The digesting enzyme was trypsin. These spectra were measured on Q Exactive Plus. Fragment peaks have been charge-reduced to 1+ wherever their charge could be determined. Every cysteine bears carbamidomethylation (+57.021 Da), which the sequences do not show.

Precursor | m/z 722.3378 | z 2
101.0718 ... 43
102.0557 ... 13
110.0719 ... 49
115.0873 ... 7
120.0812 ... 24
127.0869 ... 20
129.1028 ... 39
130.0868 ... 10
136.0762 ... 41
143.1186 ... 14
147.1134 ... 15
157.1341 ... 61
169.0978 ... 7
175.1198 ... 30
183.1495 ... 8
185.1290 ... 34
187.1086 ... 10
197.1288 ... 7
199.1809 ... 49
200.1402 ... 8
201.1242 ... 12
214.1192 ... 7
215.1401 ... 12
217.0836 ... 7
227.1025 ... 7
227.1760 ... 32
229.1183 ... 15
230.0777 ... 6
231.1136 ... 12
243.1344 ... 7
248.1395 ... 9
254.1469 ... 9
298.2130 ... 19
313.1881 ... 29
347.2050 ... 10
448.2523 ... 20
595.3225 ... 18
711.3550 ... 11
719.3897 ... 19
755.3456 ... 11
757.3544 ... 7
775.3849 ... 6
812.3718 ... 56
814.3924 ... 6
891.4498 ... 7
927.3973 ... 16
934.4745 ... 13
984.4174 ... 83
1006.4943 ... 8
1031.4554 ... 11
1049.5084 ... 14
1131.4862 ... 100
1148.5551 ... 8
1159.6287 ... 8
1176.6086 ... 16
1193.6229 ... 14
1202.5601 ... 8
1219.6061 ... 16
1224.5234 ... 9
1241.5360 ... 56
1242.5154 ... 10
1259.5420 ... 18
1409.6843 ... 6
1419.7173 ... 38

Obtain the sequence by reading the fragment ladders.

Precursor m/z = 722.3378, charge = 2+, neutral mass = 1442.661 Da.

Here is the y series, read from the C-terminus and starting from water plus a proton (19.018):
y1 175.1198: +156.1020 = R
y3 347.2050: +172.0852 = maybe A + T; order not shown
y4 448.2523: +101.0473 = T
y5 595.3225: +147.0702 = F
y6 755.3456: +160.0231 = C(+57.02)
y7 812.3718: +57.0262 = G
y8 927.3973: +115.0255 = D
y9 984.4174: +57.0201 = G
y10 1131.4862: +147.0688 = F
y11 1259.5420: +128.0558 = Q
From the last y ion up to MH+: 184.13 = maybe A + L/I; order not shown

With a proton (1.007) as the starting point, the b ladder from the N-terminus reads:
b2 185.1290: +184.1217 = maybe A + L/I; order not shown
b3 313.1881: +128.0591 = Q

Putting the steps together: [184.1217]QFGDGCFT[172.0852]R. This is not a full sequence.

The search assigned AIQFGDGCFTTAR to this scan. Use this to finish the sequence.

AI weighs 184.121, for the gap of 184.1217.
TA weighs 172.085, for the gap of 172.0852.
Its calculated mass is 1442.661 Da, and the precursor gives 1442.661.

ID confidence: 99%
Explained peaks: 101.0718 -> immonium Q | 120.0812 -> immonium F | 157.1341 -> a(2) | 175.1198 -> y(1) | 185.1290 -> b(2) | 230.0777 -> int GDG | 313.1881 -> b(3) | 347.2050 -> y(3) | 448.2523 -> y(4) | 595.3225 -> y(5) | 755.3456 -> y(6) | 812.3718 -> y(7) | 927.3973 -> y(8) | 984.4174 -> y(9) | 1131.4862 -> y(10) | 1241.5360 -> y(11)-H2O | 1242.5154 -> y(11)-NH3 | 1259.5420 -> y(11)